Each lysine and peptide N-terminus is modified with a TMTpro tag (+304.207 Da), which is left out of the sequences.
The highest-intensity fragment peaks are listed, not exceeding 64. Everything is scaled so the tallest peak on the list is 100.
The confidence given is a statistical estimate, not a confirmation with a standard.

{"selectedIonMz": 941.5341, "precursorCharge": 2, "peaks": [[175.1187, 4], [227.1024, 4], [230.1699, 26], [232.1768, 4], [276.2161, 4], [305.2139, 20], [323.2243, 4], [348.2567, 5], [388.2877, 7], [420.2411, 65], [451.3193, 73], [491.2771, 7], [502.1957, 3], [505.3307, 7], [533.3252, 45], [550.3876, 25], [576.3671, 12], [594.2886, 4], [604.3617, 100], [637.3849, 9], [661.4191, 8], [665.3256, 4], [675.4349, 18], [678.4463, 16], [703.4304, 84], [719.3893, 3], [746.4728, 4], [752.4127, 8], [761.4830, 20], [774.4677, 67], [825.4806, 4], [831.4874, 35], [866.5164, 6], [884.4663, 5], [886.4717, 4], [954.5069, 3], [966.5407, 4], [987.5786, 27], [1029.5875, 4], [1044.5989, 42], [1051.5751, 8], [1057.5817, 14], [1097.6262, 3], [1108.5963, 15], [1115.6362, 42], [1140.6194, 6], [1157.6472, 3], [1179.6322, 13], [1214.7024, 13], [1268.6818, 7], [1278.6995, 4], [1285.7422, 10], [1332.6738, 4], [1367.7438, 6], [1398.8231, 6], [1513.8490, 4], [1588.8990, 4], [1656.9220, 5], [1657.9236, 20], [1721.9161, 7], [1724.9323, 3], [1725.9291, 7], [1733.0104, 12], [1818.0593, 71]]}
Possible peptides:
1. DLAVAGPEM[+15.9949]QVK (prob. 99%)
Modifications: oxidation on M9; Elemental formula: C70[13C]14H142N16[15N]4O25S; Monoisotopic mass: 1881.0527 Da; Matched intensity: 77%; Backbone bonds with an ion: 10 of 11; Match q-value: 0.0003; From protein: Major vault protein (Mvp, Q9EQK5)
Assignments:
227.1024  internal PE
305.2139  intact tag
420.2411  b1
451.3193  y1
502.1957  internal PEM[+15.9949]Q
505.3307  a2
533.3252  b2
550.3876  y2
576.3671  a3
604.3617  b3
661.4191  y3-NH3
675.4349  a4
678.4463  y3
703.4304  b4
746.4728  a5
761.4830  y4-CH4SO
774.4677  b5
825.4806  y4
831.4874  b6
987.5786  y6-CH4SO
1029.5875  a8
1044.5989  y7-CH4SO
1051.5751  y6
1057.5817  b8
1108.5963  y7
1115.6362  y8-CH4SO
1140.6194  b9-CH4SO
1179.6322  y8
1214.7024  y9-CH4SO
1268.6818  b10-CH4SO
1278.6995  y9
1285.7422  y10-CH4SO
1332.6738  b10
1367.7438  b11-CH4SO
1398.8231  y11-CH4SO

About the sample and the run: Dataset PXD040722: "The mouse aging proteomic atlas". Sample origin: Mus musculus. Experimental condition: strain: C57BL/6J; genotype: wild type; mixed in run: ages 6, 15, 24 and 30 months. Protein cleavage by trypsin. Acquisition instrument: Orbitrap Fusion Lumos.